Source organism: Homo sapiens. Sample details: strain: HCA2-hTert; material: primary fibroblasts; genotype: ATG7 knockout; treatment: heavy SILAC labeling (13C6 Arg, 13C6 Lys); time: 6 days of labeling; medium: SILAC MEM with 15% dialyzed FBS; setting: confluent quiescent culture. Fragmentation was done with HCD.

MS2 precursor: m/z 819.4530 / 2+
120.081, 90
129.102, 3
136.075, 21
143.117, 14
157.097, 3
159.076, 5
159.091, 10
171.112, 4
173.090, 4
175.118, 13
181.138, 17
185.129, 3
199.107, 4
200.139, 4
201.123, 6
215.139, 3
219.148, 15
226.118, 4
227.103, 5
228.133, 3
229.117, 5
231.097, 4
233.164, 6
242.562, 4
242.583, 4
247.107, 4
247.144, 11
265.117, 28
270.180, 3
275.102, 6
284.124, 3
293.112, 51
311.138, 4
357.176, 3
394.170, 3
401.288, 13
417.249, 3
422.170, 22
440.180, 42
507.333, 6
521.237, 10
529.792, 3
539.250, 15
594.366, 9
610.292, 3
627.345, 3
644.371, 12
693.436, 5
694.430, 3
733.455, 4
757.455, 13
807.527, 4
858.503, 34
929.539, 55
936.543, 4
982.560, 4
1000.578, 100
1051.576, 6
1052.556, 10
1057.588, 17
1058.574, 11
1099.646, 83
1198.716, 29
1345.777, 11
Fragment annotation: {"y9+": 1000.578, "imm(F)": 120.081, "y10+": 1099.646, "y8+": 929.539, "b2+": 293.112, "b3+": 440.180, "y7+": 858.503, "y11+": 1198.716, "a2+": 265.117, "b3-H2O+": 422.170, "imm(Y)": 136.075, "b4+": 539.250, "int(FV-CO)": 219.148, "int(VA-CO)": 143.117, "y6+": 757.455, "y1+": 175.118, "y3+": 401.288, "y5+": 644.371, "int(FV)": 247.144, "y12+": 1345.777, "b4-H2O+": 521.237, "int(DI-CO)": 201.123, "b2-H2O+": 275.102, "int(DI)": 229.117, "int(VA)": 171.112, "int(YF)": 311.138, "y9-H2O+": 982.560, "int(AT)": 173.090, "int(FVVA)": 417.249, "int(TL)": 215.139, "int(LQD)": 357.176, "int(VVA)": 270.180, "y5-NH3+": 627.345}
Possible sequences:
  EYFVVAATLQDIIR | 99%
Modifications: none
Precursor error: +5.5 ppm
Explained intensity: 81%
Bonds covered: 10 of 13
Neutral mass: 1636.891 Da
Order not fixed by the main ion series: E1-Y2, Q10-D11